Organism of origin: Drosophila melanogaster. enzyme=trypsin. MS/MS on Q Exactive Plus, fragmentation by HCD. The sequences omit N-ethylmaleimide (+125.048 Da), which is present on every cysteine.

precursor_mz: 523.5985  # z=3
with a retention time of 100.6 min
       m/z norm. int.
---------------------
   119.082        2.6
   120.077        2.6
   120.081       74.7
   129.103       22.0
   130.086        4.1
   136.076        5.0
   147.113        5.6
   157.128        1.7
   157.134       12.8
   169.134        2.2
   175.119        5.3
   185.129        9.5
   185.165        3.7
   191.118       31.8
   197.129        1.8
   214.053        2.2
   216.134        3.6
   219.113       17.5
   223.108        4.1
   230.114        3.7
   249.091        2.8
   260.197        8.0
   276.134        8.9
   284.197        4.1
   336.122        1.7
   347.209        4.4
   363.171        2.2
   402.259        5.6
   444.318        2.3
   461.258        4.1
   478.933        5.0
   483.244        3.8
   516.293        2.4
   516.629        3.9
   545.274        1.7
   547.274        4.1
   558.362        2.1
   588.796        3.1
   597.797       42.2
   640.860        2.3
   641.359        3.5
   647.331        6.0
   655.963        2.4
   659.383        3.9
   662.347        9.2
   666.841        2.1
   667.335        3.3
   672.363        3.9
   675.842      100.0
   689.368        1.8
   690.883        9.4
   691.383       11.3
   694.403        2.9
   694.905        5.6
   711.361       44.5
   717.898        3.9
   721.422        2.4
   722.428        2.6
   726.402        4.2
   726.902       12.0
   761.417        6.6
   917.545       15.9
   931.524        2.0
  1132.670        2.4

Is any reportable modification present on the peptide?
None to report.

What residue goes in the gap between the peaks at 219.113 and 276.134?
Spacing 57.021 -> glycine (G), residue mass 57.021.

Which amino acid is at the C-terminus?
Arginine, i.e. R.

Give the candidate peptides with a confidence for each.
FAGVTQFEATDARR
Probability: 0.99

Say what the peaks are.
120.081 immonium F, 175.119 y1, 191.118 a2, 219.113 b2, 230.114 int TQ, 276.134 b3, 402.259 y3, 483.244 y8 2+, 547.274 y9 2+, 588.796 y10-H2O 2+, 597.797 y10 2+, 647.331 y11 2+, 666.841 y12-H2O 2+, 667.335 y12-NH3 2+, 675.842 y12 2+, 689.368 y6, 711.361 y13 2+
Probable second peptide in the scan: IATM(+15.99)SKPVYNAILK (3+, m/z 522.30): 147.113 y1, 185.129 b2, 260.197 y2, 444.318 y4, 558.362 y5, 721.422 y6, 917.545 y8, 1132.670 y10